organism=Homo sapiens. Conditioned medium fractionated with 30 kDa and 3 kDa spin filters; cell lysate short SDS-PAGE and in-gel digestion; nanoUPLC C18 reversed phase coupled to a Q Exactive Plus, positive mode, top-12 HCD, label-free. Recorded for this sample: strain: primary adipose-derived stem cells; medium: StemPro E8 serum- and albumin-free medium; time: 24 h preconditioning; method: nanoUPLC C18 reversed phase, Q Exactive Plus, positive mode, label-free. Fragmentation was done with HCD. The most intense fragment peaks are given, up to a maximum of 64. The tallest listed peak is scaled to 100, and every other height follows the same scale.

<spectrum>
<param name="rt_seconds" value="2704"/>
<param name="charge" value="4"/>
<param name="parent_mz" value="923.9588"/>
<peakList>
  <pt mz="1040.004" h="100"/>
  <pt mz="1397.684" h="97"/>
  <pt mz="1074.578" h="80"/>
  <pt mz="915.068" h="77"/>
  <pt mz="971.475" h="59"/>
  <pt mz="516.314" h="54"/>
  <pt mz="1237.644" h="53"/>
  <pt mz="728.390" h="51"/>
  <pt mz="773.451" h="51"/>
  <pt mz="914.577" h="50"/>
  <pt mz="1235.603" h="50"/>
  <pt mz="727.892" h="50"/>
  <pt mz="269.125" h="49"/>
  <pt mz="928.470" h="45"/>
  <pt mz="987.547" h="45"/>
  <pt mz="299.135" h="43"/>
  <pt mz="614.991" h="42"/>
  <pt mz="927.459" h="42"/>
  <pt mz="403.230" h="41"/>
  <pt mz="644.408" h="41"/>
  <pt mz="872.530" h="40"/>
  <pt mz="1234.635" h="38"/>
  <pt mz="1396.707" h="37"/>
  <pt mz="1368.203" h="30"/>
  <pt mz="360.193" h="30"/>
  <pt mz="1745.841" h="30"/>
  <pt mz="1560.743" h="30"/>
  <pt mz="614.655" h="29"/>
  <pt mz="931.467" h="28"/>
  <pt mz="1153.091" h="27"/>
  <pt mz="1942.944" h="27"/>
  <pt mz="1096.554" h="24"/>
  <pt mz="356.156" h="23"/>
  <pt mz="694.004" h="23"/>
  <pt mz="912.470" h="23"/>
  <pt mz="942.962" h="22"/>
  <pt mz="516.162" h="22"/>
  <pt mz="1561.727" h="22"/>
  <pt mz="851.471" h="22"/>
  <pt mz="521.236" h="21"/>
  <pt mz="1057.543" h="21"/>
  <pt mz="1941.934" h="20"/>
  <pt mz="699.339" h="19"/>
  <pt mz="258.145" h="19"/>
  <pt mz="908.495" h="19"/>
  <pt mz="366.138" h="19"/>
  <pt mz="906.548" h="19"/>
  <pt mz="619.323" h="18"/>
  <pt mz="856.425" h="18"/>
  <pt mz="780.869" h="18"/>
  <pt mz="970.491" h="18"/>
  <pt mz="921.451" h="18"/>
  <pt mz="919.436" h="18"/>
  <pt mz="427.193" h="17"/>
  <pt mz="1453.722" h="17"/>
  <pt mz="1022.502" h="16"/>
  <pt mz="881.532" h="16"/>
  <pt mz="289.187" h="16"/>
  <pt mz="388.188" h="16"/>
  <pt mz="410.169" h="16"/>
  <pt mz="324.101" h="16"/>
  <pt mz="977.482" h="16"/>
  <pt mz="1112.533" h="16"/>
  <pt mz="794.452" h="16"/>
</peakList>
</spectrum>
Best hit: LGPNSC[+57.0215]SANGPGLYLIHGPNLYC[+57.0215]YSDVEKLNAAK
Est. probability: 0.90
Other contenders: none found
Calculated monoisotopic mass: 3691.7763 Da | Backbone bonds with an ion: 20 of 33 | Protein match: Hemopexin (HPX, P02790) | Species: Homo sapiens | Measured neutral mass: 3691.806 Da | Order not shown by the fragments: L1-A8, P11-L13, P19-L21, A32-K34
Fragment assignments:
1040.00: y18^2
1397.68: y12
1074.58: y10
971.48: y17^2
516.31: y5
1237.64: y11
773.45: y7
269.13: int(GPN)
987.55: y9
299.14: int(PNS)
403.23: y4
644.41: y6
872.53: y8
1234.64: y21^2
1396.71: y25^2
1368.20: y24^2
1560.74: y13
931.47: y25^3
1153.09: y20^2
1942.94: y17 M+1
1096.55: y19^2
356.16: int(GPNS)
912.47: y24^3
942.96: y16^2
1057.54: y10-NH3
1941.93: y17
699.34: y12^2
258.15: int(EK)
619.32: y11^2
780.87: y13^2
919.44: parent-H2O^4
1453.72: y26^2
289.19: y3
324.10: int(YC[+57.0215])